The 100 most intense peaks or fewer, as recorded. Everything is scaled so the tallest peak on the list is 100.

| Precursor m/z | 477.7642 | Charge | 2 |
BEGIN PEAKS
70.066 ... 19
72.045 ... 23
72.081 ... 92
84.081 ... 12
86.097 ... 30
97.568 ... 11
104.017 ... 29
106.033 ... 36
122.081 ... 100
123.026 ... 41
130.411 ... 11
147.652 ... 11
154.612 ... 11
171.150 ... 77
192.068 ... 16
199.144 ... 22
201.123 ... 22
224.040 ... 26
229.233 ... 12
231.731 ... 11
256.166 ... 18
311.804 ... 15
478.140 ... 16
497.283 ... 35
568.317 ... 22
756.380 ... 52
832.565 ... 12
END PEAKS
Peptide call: VVGMAPGAPR [90%]
Mods: none
Chemical formula: C41H71N13O11S
Calculated mass: 953.5117 Da
Error: +2.3 ppm
Matched intensity: 43%
Protein match: Tsc22 domain family, member 4 (Tsc22d4, D3YZZ4)
Location: 19-28
Species: Mus musculus
Order not shown by the fragments: P6-R10
Peak identities:
y5+ 497.28
y6+ 568.32
y8+ 756.38
b2+ 199.14
b3+ 256.17
a2+ 171.15
immonium P 70.07
immonium V 72.08

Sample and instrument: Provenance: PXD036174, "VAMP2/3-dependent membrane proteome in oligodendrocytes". Sample species: Mus musculus. For digestion, trypsin was used. Acquisition instrument: Q Exactive HF.